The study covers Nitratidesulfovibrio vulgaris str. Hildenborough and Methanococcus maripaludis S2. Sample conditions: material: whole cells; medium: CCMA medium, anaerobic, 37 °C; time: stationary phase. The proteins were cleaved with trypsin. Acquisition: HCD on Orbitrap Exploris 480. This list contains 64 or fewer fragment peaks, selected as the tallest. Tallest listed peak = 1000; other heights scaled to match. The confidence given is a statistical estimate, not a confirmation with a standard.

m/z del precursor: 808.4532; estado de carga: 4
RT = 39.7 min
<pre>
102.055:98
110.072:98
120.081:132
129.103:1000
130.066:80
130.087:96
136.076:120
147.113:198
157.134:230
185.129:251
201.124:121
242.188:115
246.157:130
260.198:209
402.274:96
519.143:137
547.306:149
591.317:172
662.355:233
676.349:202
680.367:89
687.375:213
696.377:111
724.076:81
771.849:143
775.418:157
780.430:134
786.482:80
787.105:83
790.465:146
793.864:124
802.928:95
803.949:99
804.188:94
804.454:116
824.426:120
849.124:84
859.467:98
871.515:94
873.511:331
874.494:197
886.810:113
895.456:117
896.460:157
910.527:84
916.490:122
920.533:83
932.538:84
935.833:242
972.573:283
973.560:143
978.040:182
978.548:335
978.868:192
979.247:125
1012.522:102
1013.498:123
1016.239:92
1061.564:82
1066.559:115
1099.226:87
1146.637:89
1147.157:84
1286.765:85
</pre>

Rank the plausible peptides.
IALKFLMDESKDVNINIGEKVSVLNAEIK
Probability: 99%

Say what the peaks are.
ion	m/z
immonium E	102.055
immonium F	120.081
y1-H2O	129.103
y1-NH3	130.087
y1	147.113
a2	157.134
b2	185.129
y2-H2O	242.188
y2	260.198
b12-H2O 2+	687.375
b12 2+	696.377
y20 3+	724.076
y7	786.482
b14 2+	802.928
precursor-H2O 4+	803.949
precursor-NH3 4+	804.188
y23 3+	849.124
b15 2+	859.467
y8	873.511
y24 3+	886.810
b16 2+	916.490
y17 2+	920.533
b8	932.538
y25 3+	935.833
y9	972.573
y18 2+	978.040
y26 3+	978.548
y27 3+	1016.239
b9	1061.564